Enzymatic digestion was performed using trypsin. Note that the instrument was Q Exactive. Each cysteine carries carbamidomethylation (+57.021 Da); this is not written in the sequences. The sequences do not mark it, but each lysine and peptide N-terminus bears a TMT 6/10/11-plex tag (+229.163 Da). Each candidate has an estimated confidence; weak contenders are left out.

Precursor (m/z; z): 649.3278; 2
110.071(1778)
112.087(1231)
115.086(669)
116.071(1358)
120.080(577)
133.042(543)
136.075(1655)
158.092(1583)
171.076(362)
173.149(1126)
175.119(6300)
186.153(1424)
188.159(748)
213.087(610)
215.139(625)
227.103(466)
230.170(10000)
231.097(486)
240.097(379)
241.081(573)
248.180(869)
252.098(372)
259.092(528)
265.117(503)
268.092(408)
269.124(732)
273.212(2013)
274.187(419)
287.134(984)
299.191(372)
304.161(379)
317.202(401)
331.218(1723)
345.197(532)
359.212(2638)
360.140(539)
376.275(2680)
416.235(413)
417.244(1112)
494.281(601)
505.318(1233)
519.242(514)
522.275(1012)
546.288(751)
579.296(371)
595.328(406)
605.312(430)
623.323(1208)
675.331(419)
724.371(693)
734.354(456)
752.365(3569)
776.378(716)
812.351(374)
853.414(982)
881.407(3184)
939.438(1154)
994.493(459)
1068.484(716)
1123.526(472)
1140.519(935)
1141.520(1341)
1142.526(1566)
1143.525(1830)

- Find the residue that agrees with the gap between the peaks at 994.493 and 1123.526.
  The residue mass of glutamate (E) is 129.043, which matches the gap of 129.033.

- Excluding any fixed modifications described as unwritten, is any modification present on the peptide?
  No, nothing to report.

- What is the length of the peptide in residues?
  The peptide is 8 residues long.

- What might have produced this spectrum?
  EYTEEIER (99%)

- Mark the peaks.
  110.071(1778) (?)
112.087(1231) (imm. R-NH3)
115.086(669) (?)
116.071(1358) (?)
120.080(577) (?)
133.042(543) (?)
136.075(1655) (imm. Y)
158.092(1583) (y1-NH3)
171.076(362) (?)
173.149(1126) (?)
175.119(6300) (y1)
186.153(1424) (?)
188.159(748) (?)
213.087(610) (int TE-H2O)
215.139(625) (?)
227.103(466) (?)
230.170(10000) (intact tag)
231.097(486) (int TE)
240.097(379) (?)
241.081(573) (int EE-H2O)
248.180(869) (?)
252.098(372) (?)
259.092(528) (int EE)
265.117(503) (int YT)
268.092(408) (?)
269.124(732) (?)
273.212(2013) (?)
274.187(419) (?)
287.134(984) (y2-NH3)
299.191(372) (?)
304.161(379) (y2)
317.202(401) (?)
331.218(1723) (a1)
345.197(532) (?)
359.212(2638) (b1)
360.140(539) (int TEE)
376.275(2680) (?)
416.235(413) (?)
417.244(1112) (y3)
494.281(601) (a2)
505.318(1233) (?)
519.242(514) (?)
522.275(1012) (b2)
546.288(751) (y4)
579.296(371) (?)
595.328(406) (a3)
605.312(430) (b3-H2O)
623.323(1208) (b3)
675.331(419) (y5)
724.371(693) (a4)
734.354(456) (b4-H2O)
752.365(3569) (b4)
776.378(716) (y6)
812.351(374) (?)
853.414(982) (a5)
881.407(3184) (b5)
939.438(1154) (y7)
994.493(459) (b6)
1068.484(716) (?)
1123.526(472) (b7)
1140.519(935) (?)
1141.520(1341) (?)
1142.526(1566) (?)
1143.525(1830) (?)

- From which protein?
  Kinesin-like protein KIF11 (KIF11, P52732), residues 377 to 384.

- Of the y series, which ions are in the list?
  y1, y2, y3, y4, y5, y6 and y7.

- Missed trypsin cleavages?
  None.